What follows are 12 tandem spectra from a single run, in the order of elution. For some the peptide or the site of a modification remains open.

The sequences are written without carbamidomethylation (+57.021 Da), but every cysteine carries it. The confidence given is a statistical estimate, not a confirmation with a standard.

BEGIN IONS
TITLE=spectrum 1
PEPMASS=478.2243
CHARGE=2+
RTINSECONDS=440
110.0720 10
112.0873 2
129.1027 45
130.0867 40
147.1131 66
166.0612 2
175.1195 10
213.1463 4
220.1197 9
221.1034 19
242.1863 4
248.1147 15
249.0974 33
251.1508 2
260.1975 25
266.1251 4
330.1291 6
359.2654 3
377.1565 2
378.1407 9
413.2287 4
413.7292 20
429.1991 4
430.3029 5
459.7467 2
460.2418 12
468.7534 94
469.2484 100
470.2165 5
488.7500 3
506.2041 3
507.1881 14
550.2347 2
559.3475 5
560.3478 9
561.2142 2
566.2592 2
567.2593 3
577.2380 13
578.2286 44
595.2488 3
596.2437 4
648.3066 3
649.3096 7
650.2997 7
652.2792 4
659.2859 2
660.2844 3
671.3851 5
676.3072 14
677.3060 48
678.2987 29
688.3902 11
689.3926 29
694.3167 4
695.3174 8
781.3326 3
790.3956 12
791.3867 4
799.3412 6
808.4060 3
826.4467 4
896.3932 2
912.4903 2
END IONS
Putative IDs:
* RFSTCER | very likely
Precursor mass error: -0.1 ppm
Matched intensity: 3%
Bonds covered: 3 of 6
Protein: Laminin subunit gamma-1 (lamc1, Q1LVF0)
Measured neutral mass: 954.434 Da
Interpreted peaks: 175.1195 is y1, 799.3412 is y6, 652.2792 is b5, 781.3326 is b6, 112.0873 is immonium R-NH3

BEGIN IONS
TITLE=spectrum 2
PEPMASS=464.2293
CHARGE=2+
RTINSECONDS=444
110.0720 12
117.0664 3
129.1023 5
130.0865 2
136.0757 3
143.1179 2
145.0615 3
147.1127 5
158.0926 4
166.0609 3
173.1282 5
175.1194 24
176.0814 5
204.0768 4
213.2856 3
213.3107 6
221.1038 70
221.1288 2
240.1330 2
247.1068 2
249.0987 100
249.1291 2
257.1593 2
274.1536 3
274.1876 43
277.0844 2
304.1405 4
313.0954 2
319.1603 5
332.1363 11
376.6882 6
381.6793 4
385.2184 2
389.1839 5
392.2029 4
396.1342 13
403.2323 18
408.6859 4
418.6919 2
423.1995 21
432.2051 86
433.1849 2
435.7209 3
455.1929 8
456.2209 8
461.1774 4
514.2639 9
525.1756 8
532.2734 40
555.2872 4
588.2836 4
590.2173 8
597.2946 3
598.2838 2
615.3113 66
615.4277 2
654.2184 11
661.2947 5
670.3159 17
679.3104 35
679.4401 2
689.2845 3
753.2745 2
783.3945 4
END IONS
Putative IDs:
* GSLDVHGDK | very likely
Precursor mass error: -1.8 ppm
Matched intensity: 10%
Bonds covered: 7 of 8
Protein: ferroxidase (cp, Q7ZU12)
Measured neutral mass: 926.444 Da
Interpreted peaks: 147.1127 is y1, 319.1603 is y3, 456.2209 is y4, 555.2872 is y5, 670.3159 is y6, 783.3945 is y7, 392.2029 is y7 2+, 435.7209 is y8 2+, 145.0615 is b2, 129.1023 is y1-H2O, 130.0865 is y1-NH3, 240.1330 is b3-H2O, 117.0664 is a2, 110.0720 is immonium H

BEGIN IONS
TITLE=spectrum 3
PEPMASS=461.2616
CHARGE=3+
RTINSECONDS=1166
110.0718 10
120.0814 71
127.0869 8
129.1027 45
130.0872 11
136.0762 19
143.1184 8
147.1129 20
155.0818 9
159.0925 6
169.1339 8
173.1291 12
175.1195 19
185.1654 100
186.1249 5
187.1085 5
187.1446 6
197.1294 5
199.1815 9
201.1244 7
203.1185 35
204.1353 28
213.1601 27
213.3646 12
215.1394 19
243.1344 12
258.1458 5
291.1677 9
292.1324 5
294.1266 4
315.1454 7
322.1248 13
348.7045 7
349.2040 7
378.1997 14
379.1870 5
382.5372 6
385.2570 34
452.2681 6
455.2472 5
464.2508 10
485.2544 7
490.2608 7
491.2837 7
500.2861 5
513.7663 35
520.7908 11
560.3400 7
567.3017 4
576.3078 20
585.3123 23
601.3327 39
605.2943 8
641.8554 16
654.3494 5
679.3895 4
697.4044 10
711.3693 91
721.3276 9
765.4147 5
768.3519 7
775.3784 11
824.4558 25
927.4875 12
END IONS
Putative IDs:
* VLELTEHKLDGK | near certain
Precursor mass error: +1.2 ppm
Matched intensity: 37%
Bonds covered: 8 of 11
Protein: Heterogeneous nuclear ribonucleoprotein D-like isoform X1 (hnrnpdl, A0AC58GJC7)
Measured neutral mass: 1380.763 Da
Interpreted peaks: 147.1129 is y1, 204.1353 is y2, 560.3400 is y5, 697.4044 is y6, 349.2040 is y6 2+, 927.4875 is y8, 464.2508 is y8 2+, 520.7908 is y9 2+, 585.3123 is y10 2+, 641.8554 is y11 2+, 213.1601 is b2, 129.1027 is y1-H2O, 130.0872 is y1-NH3, 186.1249 is y2-H2O, 187.1085 is y2-NH3, 679.3895 is y6-H2O, 455.2472 is y8-H2O 2+, 576.3078 is y10-H2O 2+, 185.1654 is a2, 110.0718 is immonium H

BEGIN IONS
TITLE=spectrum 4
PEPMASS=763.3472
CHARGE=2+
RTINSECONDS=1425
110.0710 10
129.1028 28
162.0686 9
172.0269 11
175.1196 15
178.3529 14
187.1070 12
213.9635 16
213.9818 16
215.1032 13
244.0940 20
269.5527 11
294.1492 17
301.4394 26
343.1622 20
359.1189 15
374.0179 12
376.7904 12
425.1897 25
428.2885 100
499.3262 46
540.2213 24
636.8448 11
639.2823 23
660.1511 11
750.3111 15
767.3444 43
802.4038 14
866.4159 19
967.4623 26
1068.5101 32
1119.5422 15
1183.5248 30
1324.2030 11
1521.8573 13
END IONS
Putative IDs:
* VDQDTTVQVDMM(+15.99)K | very likely
* VDQDTTVQVDM(+15.99)MK | long shot
Precursor mass error: -0.1 ppm
Matched intensity: 47%
Bonds covered: 10 of 12
Measured neutral mass: 1524.680 Da
Interpreted peaks for the first candidate: 294.1492 is y2, 425.1897 is y3, 540.2213 is y4, 639.2823 is y5, 767.3444 is y6, 866.4159 is y7, 967.4623 is y8, 1068.5101 is y9, 215.1032 is b2, 343.1622 is b3, 129.1028 is y1-H2O, 750.3111 is y6-NH3, 1119.5422 is y10-CH4SO, 187.1070 is a2, 244.0940 is int(DQ), 359.1189 is int(DQD)

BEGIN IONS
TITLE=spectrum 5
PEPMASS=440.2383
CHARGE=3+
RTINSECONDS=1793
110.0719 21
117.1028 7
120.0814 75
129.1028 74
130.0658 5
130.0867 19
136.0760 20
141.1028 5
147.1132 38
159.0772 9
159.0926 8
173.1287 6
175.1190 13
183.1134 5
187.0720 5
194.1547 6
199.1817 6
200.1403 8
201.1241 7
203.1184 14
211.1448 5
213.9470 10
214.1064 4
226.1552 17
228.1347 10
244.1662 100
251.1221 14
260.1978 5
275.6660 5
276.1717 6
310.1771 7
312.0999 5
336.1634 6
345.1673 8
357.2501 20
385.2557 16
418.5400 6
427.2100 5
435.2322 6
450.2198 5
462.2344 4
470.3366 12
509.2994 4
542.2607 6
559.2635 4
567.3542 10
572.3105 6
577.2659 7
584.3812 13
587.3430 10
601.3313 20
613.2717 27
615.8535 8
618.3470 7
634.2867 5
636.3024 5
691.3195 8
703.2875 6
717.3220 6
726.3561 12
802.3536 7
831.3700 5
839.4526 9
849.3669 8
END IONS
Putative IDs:
* FKDADGTNLLPK | near certain
Precursor mass error: +0.2 ppm
Matched intensity: 58%
Bonds covered: 10 of 11
Protein: 6-phosphogluconate dehydrogenase, decarboxylating (pgd, F1Q883)
Measured neutral mass: 1317.693 Da
Interpreted peaks: 147.1132 is y1, 244.1662 is y2, 357.2501 is y3, 470.3366 is y4, 584.3812 is y5, 310.1771 is y9 3+, 276.1717 is b2, 462.2344 is b4, 577.2659 is b5, 634.2867 is b6, 849.3669 is b8, 129.1028 is y1-H2O, 130.0867 is y1-NH3, 226.1552 is y2-H2O, 567.3542 is y5-NH3, 839.4526 is y8-H2O, 717.3220 is b7-H2O, 831.3700 is b8-H2O, 159.0772 is int(GT), 187.0720 is int(DA), 200.1403 is int(NL-CO), 211.1448 is int(LP), 228.1347 is int(NL), 120.0814 is immonium F

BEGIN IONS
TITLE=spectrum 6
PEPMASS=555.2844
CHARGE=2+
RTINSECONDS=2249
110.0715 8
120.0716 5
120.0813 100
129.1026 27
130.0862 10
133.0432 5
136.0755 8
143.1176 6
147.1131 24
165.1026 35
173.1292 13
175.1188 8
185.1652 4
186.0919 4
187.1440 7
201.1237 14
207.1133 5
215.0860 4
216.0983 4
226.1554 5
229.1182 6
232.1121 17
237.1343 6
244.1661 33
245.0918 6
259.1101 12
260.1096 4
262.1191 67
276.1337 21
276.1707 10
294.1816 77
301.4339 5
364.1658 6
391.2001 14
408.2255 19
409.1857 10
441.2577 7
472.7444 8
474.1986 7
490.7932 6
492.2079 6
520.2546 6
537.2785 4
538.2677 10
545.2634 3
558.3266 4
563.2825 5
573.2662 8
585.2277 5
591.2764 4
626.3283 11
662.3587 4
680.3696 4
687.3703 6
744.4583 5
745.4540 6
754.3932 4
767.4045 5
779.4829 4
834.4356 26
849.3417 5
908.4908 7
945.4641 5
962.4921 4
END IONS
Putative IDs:
* FQFENTVPK | near certain
Precursor mass error: -1.0 ppm
Matched intensity: 36%
Bonds covered: 6 of 8
Protein: Alanyl (Membrane) aminopeptidase-like b isoform X1 (anpeplb, A0AC58HTJ3)
Measured neutral mass: 1108.554 Da
Interpreted peaks: 147.1131 is y1, 244.1661 is y2, 558.3266 is y5, 687.3703 is y6, 834.4356 is y7, 962.4921 is y8, 276.1337 is b2, 129.1026 is y1-H2O, 130.0862 is y1-NH3, 226.1554 is y2-H2O, 472.7444 is y8-H2O 2+, 259.1101 is b2-NH3, 492.2079 is int(FENT), 120.0813 is immonium F

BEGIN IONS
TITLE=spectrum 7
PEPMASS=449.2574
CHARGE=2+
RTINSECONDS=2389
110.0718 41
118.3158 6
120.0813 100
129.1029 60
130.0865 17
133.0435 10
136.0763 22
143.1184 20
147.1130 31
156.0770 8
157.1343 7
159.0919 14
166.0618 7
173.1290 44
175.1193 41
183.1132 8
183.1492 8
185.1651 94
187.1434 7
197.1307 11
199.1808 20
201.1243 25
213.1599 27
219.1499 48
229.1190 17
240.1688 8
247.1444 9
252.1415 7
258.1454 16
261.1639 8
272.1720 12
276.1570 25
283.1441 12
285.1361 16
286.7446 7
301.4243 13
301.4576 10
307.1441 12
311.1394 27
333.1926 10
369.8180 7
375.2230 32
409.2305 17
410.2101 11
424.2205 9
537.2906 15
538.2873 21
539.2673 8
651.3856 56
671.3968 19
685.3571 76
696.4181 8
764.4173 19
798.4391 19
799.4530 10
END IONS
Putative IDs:
* VLFYVEK | near certain
Precursor mass error: -0.6 ppm
Matched intensity: 46%
Bonds covered: 6 of 6
Protein: Rapunzel 2 (rpz2, B9VEN1)
Measured neutral mass: 896.500 Da
Interpreted peaks: 147.1130 is y1, 276.1570 is y2, 375.2230 is y3, 538.2873 is y4, 685.3571 is y5, 798.4391 is y6, 213.1599 is b2, 129.1029 is y1-H2O, 130.0865 is y1-NH3, 258.1454 is y2-H2O, 185.1651 is a2, 410.2101 is int(FYV), 424.2205 is int(LFY), 120.0813 is immonium F, 136.0763 is immonium Y

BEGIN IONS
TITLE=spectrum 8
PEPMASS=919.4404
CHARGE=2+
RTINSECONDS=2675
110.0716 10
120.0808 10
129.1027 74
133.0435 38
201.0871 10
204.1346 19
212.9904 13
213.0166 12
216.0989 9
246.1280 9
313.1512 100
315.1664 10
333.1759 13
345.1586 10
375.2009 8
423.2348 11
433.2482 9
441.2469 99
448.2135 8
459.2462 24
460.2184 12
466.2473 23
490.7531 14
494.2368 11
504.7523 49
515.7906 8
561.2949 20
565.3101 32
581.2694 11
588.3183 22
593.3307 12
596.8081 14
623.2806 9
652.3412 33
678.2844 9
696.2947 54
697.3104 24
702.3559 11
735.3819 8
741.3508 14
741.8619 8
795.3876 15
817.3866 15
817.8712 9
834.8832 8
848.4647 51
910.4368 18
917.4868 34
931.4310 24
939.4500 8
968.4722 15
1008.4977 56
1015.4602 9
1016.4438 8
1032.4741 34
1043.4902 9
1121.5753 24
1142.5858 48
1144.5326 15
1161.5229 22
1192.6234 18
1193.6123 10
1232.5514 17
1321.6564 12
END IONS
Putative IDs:
* VAGEHSDPHLSDFLEGK | near certain
Precursor mass error: +1.1 ppm
Matched intensity: 26%
Bonds covered: 8 of 16
Measured neutral mass: 1836.866 Da
Interpreted peaks: 204.1346 is y2, 333.1759 is y3, 593.3307 is y5, 795.3876 is y7, 1142.5858 is y10, 741.3508 is y13 2+, 494.2368 is b5, 581.2694 is b6, 696.2947 is b7, 1043.4902 is b10, 623.2806 is b12 2+, 817.8712 is b15 2+, 129.1027 is y1-H2O, 315.1664 is y3-H2O, 678.2844 is b7-H2O, 910.4368 is prec-H2O 2+, 110.0716 is immonium H, 120.0808 is immonium F

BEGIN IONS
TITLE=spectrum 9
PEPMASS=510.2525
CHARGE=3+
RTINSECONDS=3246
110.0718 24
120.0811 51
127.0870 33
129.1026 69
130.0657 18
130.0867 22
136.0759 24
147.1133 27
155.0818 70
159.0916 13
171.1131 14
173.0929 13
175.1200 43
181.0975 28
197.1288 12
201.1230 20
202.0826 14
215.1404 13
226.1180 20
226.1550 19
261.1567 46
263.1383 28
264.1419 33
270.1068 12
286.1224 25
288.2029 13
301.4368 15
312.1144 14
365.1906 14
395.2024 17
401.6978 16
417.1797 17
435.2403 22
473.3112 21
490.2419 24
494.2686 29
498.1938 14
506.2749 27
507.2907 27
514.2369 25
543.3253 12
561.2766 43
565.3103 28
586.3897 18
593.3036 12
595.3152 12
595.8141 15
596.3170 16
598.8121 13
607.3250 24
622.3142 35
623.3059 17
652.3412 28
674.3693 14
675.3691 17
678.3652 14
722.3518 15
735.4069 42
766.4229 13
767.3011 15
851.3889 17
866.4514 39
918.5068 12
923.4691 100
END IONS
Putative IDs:
* NLHDLEEATAM(+15.99)IR | near certain
Precursor mass error: +0.3 ppm
Matched intensity: 18%
Bonds covered: 9 of 12
Protein: T-complex protein 1 subunit theta isoform X1 (cct8, A0ACD6B7F7)
Measured neutral mass: 1527.736 Da
Interpreted peaks: 175.1200 is y1, 288.2029 is y2, 435.2403 is y3, 506.2749 is y4, 607.3250 is y5, 678.3652 is y6, 365.1906 is b3, 593.3036 is b5, 722.3518 is b6, 851.3889 is b7, 543.3253 is y5-CH4SO, 395.2024 is y7-H2O 2+, 565.3103 is a5, 110.0718 is immonium H

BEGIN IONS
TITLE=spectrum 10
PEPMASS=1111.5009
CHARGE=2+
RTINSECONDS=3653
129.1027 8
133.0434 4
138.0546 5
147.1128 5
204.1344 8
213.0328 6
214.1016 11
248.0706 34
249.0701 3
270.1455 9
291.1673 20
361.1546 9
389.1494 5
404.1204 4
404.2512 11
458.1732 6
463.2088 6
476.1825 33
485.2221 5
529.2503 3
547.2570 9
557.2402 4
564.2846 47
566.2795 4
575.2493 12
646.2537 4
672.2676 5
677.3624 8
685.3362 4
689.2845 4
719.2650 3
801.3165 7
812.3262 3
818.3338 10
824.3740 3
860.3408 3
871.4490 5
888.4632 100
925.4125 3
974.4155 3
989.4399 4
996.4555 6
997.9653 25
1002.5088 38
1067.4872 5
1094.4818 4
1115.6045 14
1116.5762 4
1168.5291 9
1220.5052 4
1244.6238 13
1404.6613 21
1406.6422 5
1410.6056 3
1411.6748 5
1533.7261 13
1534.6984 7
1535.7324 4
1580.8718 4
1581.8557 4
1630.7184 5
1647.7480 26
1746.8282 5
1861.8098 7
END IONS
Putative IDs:
* SCLDVNECELNPNICLSGK | near certain
Precursor mass error: +2.7 ppm
Matched intensity: 76%
Bonds covered: 16 of 18
Protein: Fibrillin-1 (fbn1, A0AC58HW06)
Measured neutral mass: 2220.987 Da
Interpreted peaks: 147.1128 is y1, 204.1344 is y2, 291.1673 is y3, 404.2512 is y4, 564.2846 is y5, 677.3624 is y6, 888.4632 is y8, 1002.5088 is y9, 1115.6045 is y10, 1244.6238 is y11, 1404.6613 is y12, 1533.7261 is y13, 1647.7480 is y14, 824.3740 is y14 2+, 1746.8282 is y15, 1861.8098 is y16, 248.0706 is b2, 361.1546 is b3, 476.1825 is b4, 575.2493 is b5, 689.2845 is b6, 818.3338 is b7, 1220.5052 is b10, 129.1027 is y1-H2O, 547.2570 is y5-NH3, 871.4490 is y8-NH3, 1630.7184 is y14-NH3, 458.1732 is b4-H2O, 557.2402 is b5-H2O, 672.2676 is b6-NH3, 801.3165 is b7-NH3, 389.1494 is int(CLD), 485.2221 is int(PNIC), 685.3362 is int(PNICLS), 133.0434 is immonium C(cam)

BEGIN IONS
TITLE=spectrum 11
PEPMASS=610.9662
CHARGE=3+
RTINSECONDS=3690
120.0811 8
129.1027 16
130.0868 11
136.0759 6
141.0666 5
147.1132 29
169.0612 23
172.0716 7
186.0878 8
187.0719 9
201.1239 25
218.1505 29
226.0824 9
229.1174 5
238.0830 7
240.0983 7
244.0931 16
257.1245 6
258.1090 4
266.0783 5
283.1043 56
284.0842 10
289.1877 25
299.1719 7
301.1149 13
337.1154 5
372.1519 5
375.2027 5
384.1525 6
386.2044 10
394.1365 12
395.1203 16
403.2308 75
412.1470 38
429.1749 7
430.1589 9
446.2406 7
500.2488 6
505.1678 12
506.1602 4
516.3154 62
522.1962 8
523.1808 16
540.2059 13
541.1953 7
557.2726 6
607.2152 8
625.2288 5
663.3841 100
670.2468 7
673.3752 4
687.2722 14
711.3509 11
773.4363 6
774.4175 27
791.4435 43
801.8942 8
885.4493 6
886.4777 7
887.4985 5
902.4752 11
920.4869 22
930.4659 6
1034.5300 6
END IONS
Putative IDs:
* DLSRPQM(+15.99)YLFGCSLK | toss-up
Measured neutral mass: 1829.877 Da
Interpreted peaks: 147.1132 is y1, 711.3509 is y6, 801.8942 is y13 2+, 229.1174 is b2, 129.1027 is y1-H2O, 130.0868 is y1-NH3, 201.1239 is a2, 120.0811 is immonium F, 136.0759 is immonium Y

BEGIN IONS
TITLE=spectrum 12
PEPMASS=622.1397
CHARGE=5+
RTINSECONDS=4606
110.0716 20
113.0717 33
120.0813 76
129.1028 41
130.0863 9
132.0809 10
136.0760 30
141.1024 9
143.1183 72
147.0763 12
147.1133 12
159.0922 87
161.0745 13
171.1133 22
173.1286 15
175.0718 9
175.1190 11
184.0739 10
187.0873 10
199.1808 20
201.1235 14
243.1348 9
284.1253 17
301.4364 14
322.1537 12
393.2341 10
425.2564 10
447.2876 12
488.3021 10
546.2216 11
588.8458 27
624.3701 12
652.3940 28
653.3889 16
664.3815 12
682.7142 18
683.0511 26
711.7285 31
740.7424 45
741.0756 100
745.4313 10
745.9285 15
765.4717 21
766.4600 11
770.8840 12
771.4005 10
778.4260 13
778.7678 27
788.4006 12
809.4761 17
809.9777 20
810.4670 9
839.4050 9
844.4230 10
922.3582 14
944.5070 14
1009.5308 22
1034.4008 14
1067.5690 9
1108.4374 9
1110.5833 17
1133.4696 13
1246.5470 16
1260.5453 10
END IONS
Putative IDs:
* ILSHNVIVVIAM(+15.99)LFPADFTPEVHVSVDK | very likely
Precursor mass error: +1.6 ppm
Matched intensity: 20%
Bonds covered: 7 of 27
Measured neutral mass: 3105.662 Da
Interpreted peaks: 147.1133 is y1, 1009.5308 is y9, 1110.5833 is y10, 770.8840 is y14 2+, 844.4230 is y15 2+, 664.3815 is b6, 488.3021 is b9 2+, 129.1028 is y1-H2O, 130.0863 is y1-NH3, 199.1808 is a2, 110.0716 is immonium H, 120.0813 is immonium F

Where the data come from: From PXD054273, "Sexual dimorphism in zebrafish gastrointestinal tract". Sample species: Danio rerio. Peptides were generated by digestion with trypsin. Spectra were recorded on Q Exactive HF using HCD fragmentation.